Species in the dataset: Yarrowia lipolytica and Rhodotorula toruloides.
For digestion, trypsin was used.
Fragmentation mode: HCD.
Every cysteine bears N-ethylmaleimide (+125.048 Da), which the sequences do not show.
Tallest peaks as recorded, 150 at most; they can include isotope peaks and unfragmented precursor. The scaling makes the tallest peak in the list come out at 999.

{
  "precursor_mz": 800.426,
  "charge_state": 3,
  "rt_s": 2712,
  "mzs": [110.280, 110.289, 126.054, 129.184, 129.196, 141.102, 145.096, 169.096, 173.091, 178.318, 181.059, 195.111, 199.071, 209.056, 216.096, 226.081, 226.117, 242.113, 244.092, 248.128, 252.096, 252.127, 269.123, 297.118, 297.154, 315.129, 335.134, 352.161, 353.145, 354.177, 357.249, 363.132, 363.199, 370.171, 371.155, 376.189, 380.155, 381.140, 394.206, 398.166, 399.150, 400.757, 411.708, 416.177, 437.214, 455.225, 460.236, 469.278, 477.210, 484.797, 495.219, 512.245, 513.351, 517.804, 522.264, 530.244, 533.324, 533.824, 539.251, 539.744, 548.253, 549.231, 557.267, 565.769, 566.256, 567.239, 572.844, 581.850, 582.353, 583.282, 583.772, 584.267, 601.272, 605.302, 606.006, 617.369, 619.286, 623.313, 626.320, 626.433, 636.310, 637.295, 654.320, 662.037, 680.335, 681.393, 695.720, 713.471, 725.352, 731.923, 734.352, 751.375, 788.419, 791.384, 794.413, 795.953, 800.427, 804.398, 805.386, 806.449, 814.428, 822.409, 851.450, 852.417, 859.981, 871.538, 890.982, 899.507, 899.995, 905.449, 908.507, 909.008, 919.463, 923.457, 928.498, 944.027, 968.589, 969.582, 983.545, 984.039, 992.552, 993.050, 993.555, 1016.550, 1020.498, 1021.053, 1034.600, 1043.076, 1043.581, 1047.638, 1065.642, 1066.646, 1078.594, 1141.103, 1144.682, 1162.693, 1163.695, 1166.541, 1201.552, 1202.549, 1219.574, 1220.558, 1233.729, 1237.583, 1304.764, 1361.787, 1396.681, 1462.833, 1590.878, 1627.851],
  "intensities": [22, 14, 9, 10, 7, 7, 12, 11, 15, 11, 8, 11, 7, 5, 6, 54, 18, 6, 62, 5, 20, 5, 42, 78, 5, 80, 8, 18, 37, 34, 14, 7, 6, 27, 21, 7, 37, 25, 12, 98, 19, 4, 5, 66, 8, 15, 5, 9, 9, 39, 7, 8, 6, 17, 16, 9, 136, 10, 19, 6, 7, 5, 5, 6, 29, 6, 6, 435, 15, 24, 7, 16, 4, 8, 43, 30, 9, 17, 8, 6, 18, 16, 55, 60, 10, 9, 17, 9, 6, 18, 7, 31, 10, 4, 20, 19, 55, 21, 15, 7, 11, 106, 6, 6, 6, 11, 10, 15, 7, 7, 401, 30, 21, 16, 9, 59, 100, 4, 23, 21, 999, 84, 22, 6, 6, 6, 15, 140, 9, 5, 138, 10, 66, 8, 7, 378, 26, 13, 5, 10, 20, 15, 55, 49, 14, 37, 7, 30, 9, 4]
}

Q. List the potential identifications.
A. {"ENATPAPQQTGAAPPPASSLRPLK": "99%"}

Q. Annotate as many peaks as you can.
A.
  141.102 int PA-CO
  145.096 int AT-CO
  169.096 int PA
  173.091 int AT
  195.111 int PP
  216.096 a(2)
  226.081 b(2)-H2O
  226.117 int PQ
  244.092 b(2)
  297.118 b(3)-H2O
  297.154 int APQ
  315.129 b(3)
  354.177 int PQQ
  357.249 y(3)
  394.206 int PAPQ
  398.166 b(4)-H2O
  399.150 b(4)-NH3
  400.757 y(7) 2+
  416.177 b(4)
  455.225 int PQQT
  484.797 y(9) 2+
  495.219 b(5)-H2O
  512.245 int PQQTG
  513.351 y(4)
  522.264 int PAPQQ
  533.324 y(10) 2+
  533.824 y(10) 2+ 13C
  566.256 b(6)-H2O
  567.239 b(6)-NH3
  572.844 y(11)-H2O 2+
  581.850 y(11) 2+
  582.353 y(11) 2+ 13C
  583.282 int PQQTGA
  584.267 b(6)
  617.369 y(12) 2+
  623.313 int PAPQQT
  626.433 y(5)
  681.393 y(14) 2+
  695.720 y(21) 3+
  713.471 y(6)
  731.923 y(15) 2+
  795.953 y(16) 2+
  800.427 parent 3+
  859.981 y(17) 2+
  871.538 y(8)
  899.507 y(18)-H2O 2+
  899.995 y(18)-NH3 2+
  908.507 y(18) 2+
  909.008 y(18) 2+ 13C
  944.027 y(19) 2+
  968.589 y(9)
  983.545 y(20)-H2O 2+
  984.039 y(20)-H2O 2+ 13C
  992.552 y(20) 2+
  993.050 y(20) 2+ 13C
  993.555 y(20) 2+ 13C2
  1043.076 y(21) 2+
  1043.581 y(21) 2+ 13C
  1047.638 y(10)-H2O
  1065.642 y(10)
  1066.646 y(10) 13C
  1078.594 y(22) 2+
  1144.682 y(11)-H2O
  1162.693 y(11)
  1163.695 y(11) 13C
  1166.541 b(12)
  1219.574 b(13)-H2O
  1220.558 b(13)-NH3
  1233.729 y(12)
  1237.583 b(13)
  1304.764 y(13)
  1361.787 y(14)
  1462.833 y(15)